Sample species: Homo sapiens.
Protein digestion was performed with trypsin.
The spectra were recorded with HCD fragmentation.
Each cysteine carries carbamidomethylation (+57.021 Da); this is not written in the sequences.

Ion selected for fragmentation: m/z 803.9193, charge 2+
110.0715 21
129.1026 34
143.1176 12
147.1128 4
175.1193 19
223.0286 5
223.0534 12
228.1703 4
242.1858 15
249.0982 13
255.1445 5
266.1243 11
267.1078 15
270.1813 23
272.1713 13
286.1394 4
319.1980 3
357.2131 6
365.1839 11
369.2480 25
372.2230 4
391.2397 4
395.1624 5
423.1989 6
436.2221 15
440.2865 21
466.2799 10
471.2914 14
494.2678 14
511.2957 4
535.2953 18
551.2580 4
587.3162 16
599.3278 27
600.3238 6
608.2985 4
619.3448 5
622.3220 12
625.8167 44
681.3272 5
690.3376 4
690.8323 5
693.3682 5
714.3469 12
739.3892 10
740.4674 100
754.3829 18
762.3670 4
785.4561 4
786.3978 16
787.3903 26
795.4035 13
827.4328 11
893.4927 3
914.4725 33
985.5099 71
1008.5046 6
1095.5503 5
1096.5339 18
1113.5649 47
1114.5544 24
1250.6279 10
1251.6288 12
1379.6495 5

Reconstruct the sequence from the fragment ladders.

Precursor m/z 803.9193, charge 2+, neutral mass 1605.824 Da.

y series, read from the C-terminus, beginning at water plus a proton (19.018):
y1 175.1193: +156.1015 = R
y2 272.1713: +97.0520 = P
y(n) 599.3278: +327.1565 = an unassigned stretch
y(n) 714.3469: +115.0191 = D
y(n) 827.4328: +113.0859 = L/I
y(n) 914.4725: +87.0397 = S
y(n) 985.5099: +71.0374 = A
y(n) 1113.5649: +128.0550 = Q
y(n) 1250.6279: +137.0630 = H
From the final y ion to the whole peptide (MH+): 356.20 = an unassigned stretch

b ladder from the N-terminus, baseline proton = 1.007:
b2 228.1703: +227.1630 = possibly K + V (order not shown)
b3 357.2131: +129.0428 = E
b4 494.2678: +137.0547 = H
b5 622.3220: +128.0542 = Q
b6 693.3682: +71.0462 = A
b8 893.4927: +200.1245 = possibly L/I + S, or T + V (order not shown)
b9 1008.5046: +115.0119 = D

The steps fix {227.1630}EHQASLD{327.1565}PR, where a mass stands for residues that they leave open. Each L may be isoleucine.

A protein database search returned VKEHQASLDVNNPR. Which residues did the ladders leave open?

VK accounts for the 227.1630 gap (calc. 227.163).
VNN accounts for the 327.1565 gap (calc. 327.154).
The peptide's calculated mass is 1605.822 Da.

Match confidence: firm
Marked peaks:
y1	175.12
y2	272.17
y5	599.33
y6	714.35
y7	827.43
y8	914.47
y9	985.51
y10	1113.56
y11	1250.63
y11++	625.82
y12	1379.65
y12++	690.34
y13++	754.38
b2	228.17
b3	357.21
b4	494.27
b5	622.32
b6	693.37
b8	893.49
b9	1008.50
y2-NH3	255.14
y10-H2O	1095.55
y10-NH3	1096.53
y12-H2O++	681.33
a4	466.28
p-NH3++	795.40
internal EH-H2O	249.10
internal HQ	266.12
internal EH	267.11
Imm-H	110.07
y11 isotope	1251.63